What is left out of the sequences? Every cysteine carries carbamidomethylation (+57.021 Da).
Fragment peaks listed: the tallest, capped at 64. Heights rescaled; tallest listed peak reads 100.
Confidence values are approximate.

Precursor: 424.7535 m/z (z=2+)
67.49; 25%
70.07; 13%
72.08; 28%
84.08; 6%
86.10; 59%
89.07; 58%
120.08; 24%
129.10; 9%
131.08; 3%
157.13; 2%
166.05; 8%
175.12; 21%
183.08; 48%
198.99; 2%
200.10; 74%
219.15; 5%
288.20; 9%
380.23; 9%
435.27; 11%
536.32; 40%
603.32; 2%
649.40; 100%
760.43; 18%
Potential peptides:
- AQLTFLR	secure, 99%
Modified residues: none
Chemical formula: C39H65N11O10
Monoisotopic mass: 847.4916 Da
Intensity explained: 72%
Bond coverage: 5 of 6
Source protein: Thioredoxin (trx, Q88QI2)
Protein's organism: Pseudomonas putida
Order not fixed by the main ion series: A1-Q2
Matched peaks: 175.12 = y1 +R; 288.20 = y2 +L; 435.27 = y3 +F; 536.32 = y4 +T; 649.40 = y5 +L; 200.10 = b2 +AQ; 760.43 = y6-NH3; 380.23 = y6-H2O 2+; 183.08 = b2-NH3; 86.10 = L/I immonium; 120.08 = F immonium

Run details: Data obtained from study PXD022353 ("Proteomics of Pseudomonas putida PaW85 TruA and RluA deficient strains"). Taxonomy: Pseudomonas putida KT2440. Recorded for this sample: strain: PaW85 (KT2440 isogenic); material: whole cells; genotype: wild type; medium: M9 glucose + casamino acids; time: mid-log phase. Digested with trypsin. Spectra from LTQ Orbitrap XL.